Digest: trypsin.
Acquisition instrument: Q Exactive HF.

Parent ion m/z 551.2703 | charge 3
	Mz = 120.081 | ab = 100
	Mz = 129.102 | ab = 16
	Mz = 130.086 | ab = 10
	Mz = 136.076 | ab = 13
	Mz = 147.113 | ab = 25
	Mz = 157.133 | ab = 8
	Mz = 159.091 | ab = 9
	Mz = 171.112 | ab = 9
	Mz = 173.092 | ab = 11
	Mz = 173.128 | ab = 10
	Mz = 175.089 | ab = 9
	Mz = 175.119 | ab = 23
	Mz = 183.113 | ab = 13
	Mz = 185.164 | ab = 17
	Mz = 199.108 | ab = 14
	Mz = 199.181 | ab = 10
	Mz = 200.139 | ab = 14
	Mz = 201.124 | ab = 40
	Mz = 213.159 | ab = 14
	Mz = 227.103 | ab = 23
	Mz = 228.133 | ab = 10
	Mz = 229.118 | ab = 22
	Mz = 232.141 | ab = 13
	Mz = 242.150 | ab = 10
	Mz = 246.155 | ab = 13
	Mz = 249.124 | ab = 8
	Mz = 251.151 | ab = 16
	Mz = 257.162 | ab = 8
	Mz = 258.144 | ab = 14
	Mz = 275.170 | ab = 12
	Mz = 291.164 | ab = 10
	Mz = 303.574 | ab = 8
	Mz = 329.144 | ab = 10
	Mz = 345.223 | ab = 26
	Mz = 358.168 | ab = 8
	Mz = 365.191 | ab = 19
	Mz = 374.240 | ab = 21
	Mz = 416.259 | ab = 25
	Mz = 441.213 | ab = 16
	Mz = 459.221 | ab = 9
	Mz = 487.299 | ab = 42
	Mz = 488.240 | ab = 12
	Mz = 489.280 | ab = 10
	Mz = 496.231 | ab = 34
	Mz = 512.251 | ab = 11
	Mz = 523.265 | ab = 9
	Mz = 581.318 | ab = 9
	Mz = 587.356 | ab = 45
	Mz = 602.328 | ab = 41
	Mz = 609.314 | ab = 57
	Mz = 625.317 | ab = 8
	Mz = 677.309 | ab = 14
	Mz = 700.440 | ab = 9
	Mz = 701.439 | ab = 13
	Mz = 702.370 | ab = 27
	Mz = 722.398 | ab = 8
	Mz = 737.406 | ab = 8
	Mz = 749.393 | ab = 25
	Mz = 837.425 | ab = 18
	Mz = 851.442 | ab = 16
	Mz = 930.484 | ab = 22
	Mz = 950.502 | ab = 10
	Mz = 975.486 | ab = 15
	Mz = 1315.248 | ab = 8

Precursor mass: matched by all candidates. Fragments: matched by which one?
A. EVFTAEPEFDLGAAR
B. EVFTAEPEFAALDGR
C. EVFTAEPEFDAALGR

Candidate C.

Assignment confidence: confident, 99%
Fragment ions:
y1+ +R	175.119
y2+ +G	232.141
y3+ +L	345.223
y4+ +A	416.259
y5+ +A	487.299
y6+ +D	602.328
y7+ +F	749.393
y9+ +PE	975.486
y9++	488.240
b2+ +EV	229.118
b6+	677.309
b4-H2O+	459.221
a2+	201.124
int. ALG	242.150
imm. F	120.081
Looks chimeric with: LHNMIIDLDNVVQK [z=3] - y1+ 147.113, b2+ 251.151, y2+ 275.170, b3+ 365.191, y3+ 374.240, b4+ 496.231, b5+ 609.314, b6+ 722.398, b7+ 837.425, y8+ 930.484